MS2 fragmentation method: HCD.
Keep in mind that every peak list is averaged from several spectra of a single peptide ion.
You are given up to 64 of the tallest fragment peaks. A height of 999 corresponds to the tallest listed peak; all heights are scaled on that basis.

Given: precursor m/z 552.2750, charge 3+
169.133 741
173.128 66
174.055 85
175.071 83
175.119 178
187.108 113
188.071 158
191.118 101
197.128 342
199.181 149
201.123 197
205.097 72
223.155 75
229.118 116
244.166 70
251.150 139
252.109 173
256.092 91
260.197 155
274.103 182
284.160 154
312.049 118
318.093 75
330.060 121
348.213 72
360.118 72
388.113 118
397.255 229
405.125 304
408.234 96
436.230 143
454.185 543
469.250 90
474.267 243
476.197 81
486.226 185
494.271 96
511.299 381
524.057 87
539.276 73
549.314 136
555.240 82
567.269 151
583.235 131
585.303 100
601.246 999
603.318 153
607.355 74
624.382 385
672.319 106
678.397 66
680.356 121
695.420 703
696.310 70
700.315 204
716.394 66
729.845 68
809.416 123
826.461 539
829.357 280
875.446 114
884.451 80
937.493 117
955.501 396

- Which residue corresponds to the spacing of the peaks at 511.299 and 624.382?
  Gap of 113.083 observed, consistent with residue mass 113.084 for leucine or isoleucine (L/I).

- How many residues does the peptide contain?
  It has 15 residues.

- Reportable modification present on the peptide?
  Modifications to report: none.

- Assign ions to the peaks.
  260.197 = y(2); 397.255 = y(3); 511.299 = y(4); 624.382 = y(5); 695.420 = y(6); 348.213 = y(6)²⁺; 826.461 = y(7); 955.501 = y(8); 585.303 = y(10)²⁺; 729.845 = y(13)²⁺; 197.128 = b(2); 284.160 = b(3); 601.246 = b(6); 700.315 = b(7); 829.357 = b(8); 494.271 = y(4)-NH3; 607.355 = y(5)-NH3; 678.397 = y(6)-NH3; 937.493 = y(8)-H2O; 469.250 = y(8)-H2O²⁺; 583.235 = b(6)-H2O; 169.133 = a(2); 672.319 = a(7); 175.071 = int(SS); 187.108 = int(VS); 201.123 = int(VE-CO); 223.155 = int(HI-CO); 229.118 = int(VE); 251.150 = int(HI); 252.109 = int(NH); 318.093 = int(SDD); 405.125 = int(SSDD); 436.230 = int(AINH)

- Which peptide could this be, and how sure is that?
  PVSSDDVEMAINHIK
ID confidence: 99%